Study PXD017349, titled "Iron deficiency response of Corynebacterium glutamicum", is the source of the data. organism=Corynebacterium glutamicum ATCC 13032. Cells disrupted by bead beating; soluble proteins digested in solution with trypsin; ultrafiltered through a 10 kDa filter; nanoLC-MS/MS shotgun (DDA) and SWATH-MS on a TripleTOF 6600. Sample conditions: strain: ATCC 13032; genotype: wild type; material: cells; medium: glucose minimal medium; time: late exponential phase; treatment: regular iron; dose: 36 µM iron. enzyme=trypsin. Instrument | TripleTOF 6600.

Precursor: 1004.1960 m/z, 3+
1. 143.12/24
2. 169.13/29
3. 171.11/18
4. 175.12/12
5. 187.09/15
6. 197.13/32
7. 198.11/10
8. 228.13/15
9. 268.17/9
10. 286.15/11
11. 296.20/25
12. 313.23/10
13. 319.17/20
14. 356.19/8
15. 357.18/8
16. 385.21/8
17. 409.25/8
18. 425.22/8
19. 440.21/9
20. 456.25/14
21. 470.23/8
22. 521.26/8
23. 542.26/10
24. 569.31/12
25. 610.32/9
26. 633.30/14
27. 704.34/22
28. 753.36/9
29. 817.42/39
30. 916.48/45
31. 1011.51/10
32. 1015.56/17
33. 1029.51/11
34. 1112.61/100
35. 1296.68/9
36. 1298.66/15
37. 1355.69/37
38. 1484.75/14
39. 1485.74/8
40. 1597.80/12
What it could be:
- AVGIDLGTTNSVVSVLEGGEPVVIANAEGSR (confident)
Explained intensity: 76%
Protein's organism: Corynebacterium glutamicum
Precursor neutral mass: 3009.566 Da
Interpreted peaks:
175.12 y1
319.17 y3
633.30 y6
704.34 y7
817.42 y8
916.48 y9
1015.56 y10
1112.61 y11
1298.66 y13
1355.69 y14
1484.75 y15
1597.80 y16
228.13 b3
456.25 b5
1029.51 b11
1011.51 b11-H2O
1296.68 b14-H2O
143.12 a2
169.13 int(PV-CO)
197.13 int(PV)
296.20 int(PVV)
357.18 int(LEGG)
385.21 int(VGID)